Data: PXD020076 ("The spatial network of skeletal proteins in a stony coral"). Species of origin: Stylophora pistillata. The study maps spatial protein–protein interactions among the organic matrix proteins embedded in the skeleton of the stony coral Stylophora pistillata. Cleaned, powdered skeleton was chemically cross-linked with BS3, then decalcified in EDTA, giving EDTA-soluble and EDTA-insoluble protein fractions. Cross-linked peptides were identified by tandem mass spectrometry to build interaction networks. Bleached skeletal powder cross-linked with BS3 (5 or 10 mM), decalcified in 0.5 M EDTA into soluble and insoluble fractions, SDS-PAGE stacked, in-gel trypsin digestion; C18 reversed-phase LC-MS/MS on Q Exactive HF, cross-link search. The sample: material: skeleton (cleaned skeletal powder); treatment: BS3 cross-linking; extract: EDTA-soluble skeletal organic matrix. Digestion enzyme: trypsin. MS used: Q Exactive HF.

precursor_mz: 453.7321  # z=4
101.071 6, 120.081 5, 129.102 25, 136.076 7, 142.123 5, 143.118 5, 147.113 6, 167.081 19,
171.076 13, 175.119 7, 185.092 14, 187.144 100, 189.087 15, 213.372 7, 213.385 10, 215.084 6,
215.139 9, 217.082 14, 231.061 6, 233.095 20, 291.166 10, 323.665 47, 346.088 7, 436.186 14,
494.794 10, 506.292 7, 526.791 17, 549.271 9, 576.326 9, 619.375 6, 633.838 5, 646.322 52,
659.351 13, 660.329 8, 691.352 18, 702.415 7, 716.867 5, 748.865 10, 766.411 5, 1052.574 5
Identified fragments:
m/z 147.11: y1
m/z 291.17: y3
m/z 506.29: y5
m/z 619.38: y6
m/z 766.41: y7
m/z 1052.57: y10
m/z 526.79: y10^2
m/z 576.33: y11^2
m/z 633.84: y12^2
m/z 691.35: y13^2
m/z 748.87: y14^2
m/z 215.14: b2
m/z 129.10: y1-H2O
m/z 702.42: y7-CH4SO
m/z 494.79: y10-CH4SO^2
m/z 659.35: y13-CH4SO^2
m/z 716.87: y14-CH4SO^2
m/z 187.14: a2
m/z 346.09: int(DDD)
Putative peptide: TITDDDVSAKM(+15.99)LSKSGK (almost certain, 99%)
Modifications: oxidation on M11
Chemical formula: C74H130N20O30S
Theoretical neutral mass: 1810.8982 Da
Mass error: +0.6 ppm
Explained intensity: 49%
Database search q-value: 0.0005
Protein: Uncharacterized protein (AWC38_SpisGene4534, A0A2B4SQ90)
Position in protein: 37-53